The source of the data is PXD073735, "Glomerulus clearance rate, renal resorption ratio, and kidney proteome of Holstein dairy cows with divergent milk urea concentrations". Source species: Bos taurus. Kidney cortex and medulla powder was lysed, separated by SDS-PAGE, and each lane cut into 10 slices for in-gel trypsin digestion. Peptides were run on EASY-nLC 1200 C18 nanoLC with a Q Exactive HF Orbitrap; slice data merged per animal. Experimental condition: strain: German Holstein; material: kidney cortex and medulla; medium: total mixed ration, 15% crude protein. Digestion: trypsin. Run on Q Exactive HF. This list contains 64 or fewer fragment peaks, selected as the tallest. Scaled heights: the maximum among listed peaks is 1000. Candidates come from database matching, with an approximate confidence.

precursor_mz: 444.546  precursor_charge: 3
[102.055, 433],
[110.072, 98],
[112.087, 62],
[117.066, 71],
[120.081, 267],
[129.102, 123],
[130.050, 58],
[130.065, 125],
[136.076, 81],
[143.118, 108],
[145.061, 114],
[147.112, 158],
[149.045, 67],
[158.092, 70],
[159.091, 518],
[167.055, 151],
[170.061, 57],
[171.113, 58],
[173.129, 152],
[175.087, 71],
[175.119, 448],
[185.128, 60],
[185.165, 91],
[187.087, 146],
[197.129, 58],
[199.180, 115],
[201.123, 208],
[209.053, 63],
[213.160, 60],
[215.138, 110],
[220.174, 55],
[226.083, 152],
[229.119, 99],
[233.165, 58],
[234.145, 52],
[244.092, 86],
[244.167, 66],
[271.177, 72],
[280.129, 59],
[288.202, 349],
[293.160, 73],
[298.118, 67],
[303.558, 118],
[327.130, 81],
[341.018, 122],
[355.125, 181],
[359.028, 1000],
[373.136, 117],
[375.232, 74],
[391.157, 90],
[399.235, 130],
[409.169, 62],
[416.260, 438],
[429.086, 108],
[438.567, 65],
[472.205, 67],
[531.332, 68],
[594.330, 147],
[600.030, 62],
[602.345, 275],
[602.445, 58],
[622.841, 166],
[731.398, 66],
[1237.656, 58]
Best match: ENEVEEWQLR
Chance of being right: 99%
PTMs: none
Chemical formula: C57H86N16O21
Share of listed intensity explained: 39%
Bond coverage: 7 of 9
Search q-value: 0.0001
Protein's organism: Bos taurus
Precursor neutral mass: 1330.616 Da
Identified fragments:
y(1): 175.119
y(2): 288.202
y(3): 416.260
y(4): 602.345
b(2): 244.092
b(3): 373.136
b(4): 472.205
y(1)-NH3: 158.092
y(2)-NH3: 271.177
y(3)-NH3: 399.235
y(4)-NH3^2+: 293.160
b(2)-H2O: 226.083
b(3)-H2O: 355.125
a(1): 102.055
imm(R-NH3): 112.087
imm(W): 159.091